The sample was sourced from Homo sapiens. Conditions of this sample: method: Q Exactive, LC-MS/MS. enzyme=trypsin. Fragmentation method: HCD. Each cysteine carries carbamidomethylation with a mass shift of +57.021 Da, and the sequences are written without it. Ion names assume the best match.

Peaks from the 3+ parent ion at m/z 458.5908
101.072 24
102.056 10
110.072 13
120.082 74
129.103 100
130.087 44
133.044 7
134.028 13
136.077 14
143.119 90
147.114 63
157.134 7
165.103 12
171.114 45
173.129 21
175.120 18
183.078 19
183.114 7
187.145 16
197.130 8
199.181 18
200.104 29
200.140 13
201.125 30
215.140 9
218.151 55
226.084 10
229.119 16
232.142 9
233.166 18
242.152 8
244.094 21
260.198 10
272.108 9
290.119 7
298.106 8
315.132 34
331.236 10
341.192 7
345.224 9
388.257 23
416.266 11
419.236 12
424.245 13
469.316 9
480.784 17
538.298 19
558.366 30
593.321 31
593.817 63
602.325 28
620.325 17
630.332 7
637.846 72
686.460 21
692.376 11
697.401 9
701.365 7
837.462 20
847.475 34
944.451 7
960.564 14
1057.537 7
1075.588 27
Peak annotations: 147.11 (y1); 218.15 (y2); 331.24 (y3); 388.26 (y4); 558.37 (y6); 686.46 (y7); 602.33 (y11 2+); 637.85 (y12 2+); 171.11 (b2); 129.10 (y1-H2O); 130.09 (y1-NH3); 200.14 (y2-H2O); 201.13 (y2-NH3); 593.32 (y11-H2O 2+); 593.82 (y11-NH3 2+); 143.12 (a2); 229.12 (internal-DL); 242.15 (internal-AGI); 133.04 (imm C(cam))
Peptide matches: {"VAQ[Deamidated]DLCKVAGIAK": "almost certain"}
Calculated mass: 1372.7384 Da
Species: Homo sapiens
Residues the ladder does not order: Q3-C6, V8-A9